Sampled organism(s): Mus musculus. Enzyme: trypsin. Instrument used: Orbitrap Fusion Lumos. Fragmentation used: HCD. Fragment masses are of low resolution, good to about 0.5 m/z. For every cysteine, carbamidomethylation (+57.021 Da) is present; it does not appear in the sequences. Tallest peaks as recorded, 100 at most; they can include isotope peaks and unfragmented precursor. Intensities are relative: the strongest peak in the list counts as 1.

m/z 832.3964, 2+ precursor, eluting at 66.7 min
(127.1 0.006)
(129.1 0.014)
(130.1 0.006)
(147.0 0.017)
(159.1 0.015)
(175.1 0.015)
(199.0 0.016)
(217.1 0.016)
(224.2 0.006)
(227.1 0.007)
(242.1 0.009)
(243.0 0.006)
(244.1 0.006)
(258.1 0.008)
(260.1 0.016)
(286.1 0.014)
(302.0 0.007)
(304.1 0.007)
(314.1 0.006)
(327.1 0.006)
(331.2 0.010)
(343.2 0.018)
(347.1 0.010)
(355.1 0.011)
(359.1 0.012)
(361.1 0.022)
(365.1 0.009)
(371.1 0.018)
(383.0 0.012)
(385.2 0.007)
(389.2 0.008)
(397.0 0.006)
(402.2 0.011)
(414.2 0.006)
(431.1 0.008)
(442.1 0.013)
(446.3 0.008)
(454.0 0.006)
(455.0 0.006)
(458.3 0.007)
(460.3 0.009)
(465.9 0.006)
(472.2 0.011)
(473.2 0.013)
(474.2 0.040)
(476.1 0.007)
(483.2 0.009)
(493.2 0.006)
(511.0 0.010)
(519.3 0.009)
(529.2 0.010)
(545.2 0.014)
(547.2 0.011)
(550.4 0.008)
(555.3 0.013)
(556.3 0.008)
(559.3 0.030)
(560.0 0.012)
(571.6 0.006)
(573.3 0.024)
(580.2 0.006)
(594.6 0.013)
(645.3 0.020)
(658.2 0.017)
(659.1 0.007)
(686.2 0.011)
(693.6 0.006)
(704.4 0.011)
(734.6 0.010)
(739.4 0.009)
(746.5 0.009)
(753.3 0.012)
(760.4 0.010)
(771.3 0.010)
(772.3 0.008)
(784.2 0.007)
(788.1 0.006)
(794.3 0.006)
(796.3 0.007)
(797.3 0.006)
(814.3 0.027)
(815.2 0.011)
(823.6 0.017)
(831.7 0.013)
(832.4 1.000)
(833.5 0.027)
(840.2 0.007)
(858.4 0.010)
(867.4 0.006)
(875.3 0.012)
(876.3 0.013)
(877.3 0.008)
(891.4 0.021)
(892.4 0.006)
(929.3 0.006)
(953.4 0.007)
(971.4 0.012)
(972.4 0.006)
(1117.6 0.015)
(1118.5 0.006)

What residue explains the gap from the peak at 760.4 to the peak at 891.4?
The match is methionine (M): gap 131.0, residue mass 131.0.

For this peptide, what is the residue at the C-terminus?
K (lysine).

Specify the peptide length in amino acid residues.
16 residues in total.

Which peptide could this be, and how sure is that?
  GDSESAPEMDGKLSLK (confident, 99%)

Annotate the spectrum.
y1 +K (147.0), y3 +SL (347.1), y4 +L (460.3), y6 +GK (645.3), y7 +D (760.4), y8 +M (891.4), y8 2+ (446.3), y10 +PE (1117.6), y10 2+ (559.3), y14 2+ (746.5), b4 (389.2), b5 +S (476.1), b6 +A (547.2), y1-H2O (129.1), b4-H2O (371.1), b6-H2O (529.2), precursor-H2O 2+ (823.6), y8 isotope (892.4), y10 isotope (1118.5)

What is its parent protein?
TP53-binding protein 1 (Tp53bp1, P70399), residues 963 to 978 (not unique: other genes encoding it, 1).

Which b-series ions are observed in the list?
b4, b5 and b6.